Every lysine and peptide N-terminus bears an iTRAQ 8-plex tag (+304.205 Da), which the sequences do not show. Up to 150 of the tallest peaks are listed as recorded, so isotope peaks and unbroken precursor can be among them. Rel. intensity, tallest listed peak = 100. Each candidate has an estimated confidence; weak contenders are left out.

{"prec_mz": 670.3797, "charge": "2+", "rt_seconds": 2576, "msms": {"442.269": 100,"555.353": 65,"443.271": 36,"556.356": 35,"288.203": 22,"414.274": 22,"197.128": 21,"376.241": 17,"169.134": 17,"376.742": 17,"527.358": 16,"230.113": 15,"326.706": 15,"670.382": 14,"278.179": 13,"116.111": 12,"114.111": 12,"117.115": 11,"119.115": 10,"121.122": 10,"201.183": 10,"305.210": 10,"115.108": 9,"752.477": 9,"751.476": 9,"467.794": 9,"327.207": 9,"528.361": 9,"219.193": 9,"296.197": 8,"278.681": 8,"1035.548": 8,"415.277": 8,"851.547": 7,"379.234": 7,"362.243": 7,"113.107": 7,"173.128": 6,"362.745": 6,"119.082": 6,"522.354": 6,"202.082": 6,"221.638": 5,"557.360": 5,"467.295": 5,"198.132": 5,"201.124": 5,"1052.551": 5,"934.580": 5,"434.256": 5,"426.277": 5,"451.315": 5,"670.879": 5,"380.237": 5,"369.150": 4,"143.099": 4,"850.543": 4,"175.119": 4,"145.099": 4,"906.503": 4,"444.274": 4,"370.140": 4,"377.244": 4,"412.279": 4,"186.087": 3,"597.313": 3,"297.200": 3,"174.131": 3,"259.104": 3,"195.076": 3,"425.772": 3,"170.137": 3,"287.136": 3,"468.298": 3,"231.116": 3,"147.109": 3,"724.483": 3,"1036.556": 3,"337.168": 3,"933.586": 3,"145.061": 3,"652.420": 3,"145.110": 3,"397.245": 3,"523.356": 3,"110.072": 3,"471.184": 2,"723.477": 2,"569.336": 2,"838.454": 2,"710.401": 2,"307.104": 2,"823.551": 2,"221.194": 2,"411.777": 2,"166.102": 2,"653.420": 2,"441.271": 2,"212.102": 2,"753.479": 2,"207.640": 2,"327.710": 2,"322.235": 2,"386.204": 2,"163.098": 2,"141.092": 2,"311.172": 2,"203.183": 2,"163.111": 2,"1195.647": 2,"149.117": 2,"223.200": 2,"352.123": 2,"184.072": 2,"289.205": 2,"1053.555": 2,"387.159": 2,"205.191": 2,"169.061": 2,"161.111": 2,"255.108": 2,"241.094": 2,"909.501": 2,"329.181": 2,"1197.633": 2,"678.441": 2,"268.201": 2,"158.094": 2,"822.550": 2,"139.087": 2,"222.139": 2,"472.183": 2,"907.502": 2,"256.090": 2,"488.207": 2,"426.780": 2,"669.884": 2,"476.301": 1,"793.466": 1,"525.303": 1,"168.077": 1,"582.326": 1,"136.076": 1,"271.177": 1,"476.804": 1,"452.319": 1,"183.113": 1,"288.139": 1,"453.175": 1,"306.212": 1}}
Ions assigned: 175.119: y1 +R, 288.203: y2 +L, 906.503: y7, 434.256: b1 +E, 597.313: b2 +Y, 710.401: b3 +L, 838.454: b4 +Q, 1052.551: b6 +VD, 158.094: y1-NH3, 271.177: y2-NH3, 386.204: y3-NH3, 670.382: p^2, 136.076: imm(Y), 305.210: whole tag, 113.107: reporter ion, 114.111: reporter ion, 115.108: reporter ion, 116.111: reporter ion, 117.115: reporter ion, 119.115: reporter ion, 121.122: reporter ion, 289.205: y2 M+1, 306.212: whole tag M+1, 670.879: p^2 M+1, 907.502: y7 M+1, 1053.555: b6 M+1
Sequences that fit:
- EYLQVDLR 0.90
Modifications: only the fixed ones | Chemical formula: C53[13C]7H98N15[15N]O18 | Theoretical neutral mass: 1338.7450 Da | Matched intensity: 17% | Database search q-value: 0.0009 | Order taken from the database: V5-D6

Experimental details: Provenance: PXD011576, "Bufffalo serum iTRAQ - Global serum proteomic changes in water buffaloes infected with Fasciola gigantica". The sample originates from Bos taurus. Recorded for this sample: material: serum; extract: abundant protein depletion (ProteoMiner), tryptic peptides. Protein cleavage by trypsin. Tandem mass spectra were obtained on LTQ Orbitrap by means of HCD fragmentation.